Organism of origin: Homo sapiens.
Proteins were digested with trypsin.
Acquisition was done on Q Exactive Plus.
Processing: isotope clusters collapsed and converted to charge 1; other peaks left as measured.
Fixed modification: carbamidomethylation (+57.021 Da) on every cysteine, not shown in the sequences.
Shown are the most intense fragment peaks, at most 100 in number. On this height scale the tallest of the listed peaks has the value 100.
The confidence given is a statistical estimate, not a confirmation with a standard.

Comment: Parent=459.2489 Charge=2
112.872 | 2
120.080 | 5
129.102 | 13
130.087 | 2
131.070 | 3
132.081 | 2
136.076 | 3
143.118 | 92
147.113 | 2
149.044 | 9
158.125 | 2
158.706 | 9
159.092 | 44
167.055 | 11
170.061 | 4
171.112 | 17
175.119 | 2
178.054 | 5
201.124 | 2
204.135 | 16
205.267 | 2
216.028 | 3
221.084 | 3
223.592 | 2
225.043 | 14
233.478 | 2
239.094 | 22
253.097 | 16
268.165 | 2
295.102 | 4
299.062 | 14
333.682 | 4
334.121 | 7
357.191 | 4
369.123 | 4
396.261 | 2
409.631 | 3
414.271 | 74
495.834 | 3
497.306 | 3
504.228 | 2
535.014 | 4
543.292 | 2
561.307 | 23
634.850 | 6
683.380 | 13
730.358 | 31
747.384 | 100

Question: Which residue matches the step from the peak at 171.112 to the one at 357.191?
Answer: Observed 186.079, residue mass 186.079, matched to tryptophan (W).

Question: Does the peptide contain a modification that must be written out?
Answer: Yes, list oxidation on M4.

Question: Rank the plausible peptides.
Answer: GLWM(+15.99)PLGK, probability 99%

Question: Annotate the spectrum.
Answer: 129.10 is y1-18; 130.09 is y1-17; 143.12 is a2; 147.11 is y1; 159.09 is Imm-W; 171.11 is b2; 204.14 is y2; 268.17 is int. PLG; 334.12 is int. WM(+15.99); 357.19 is b3; 396.26 is y4-18; 414.27 is y4; 497.31 is y5-64; 504.23 is b4; 561.31 is y5; 730.36 is y6-17; 747.38 is y6

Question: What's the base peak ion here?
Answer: At m/z 747.384 the ion is y6, which denotes the last 6 residues (WMPLGK), charge 1+.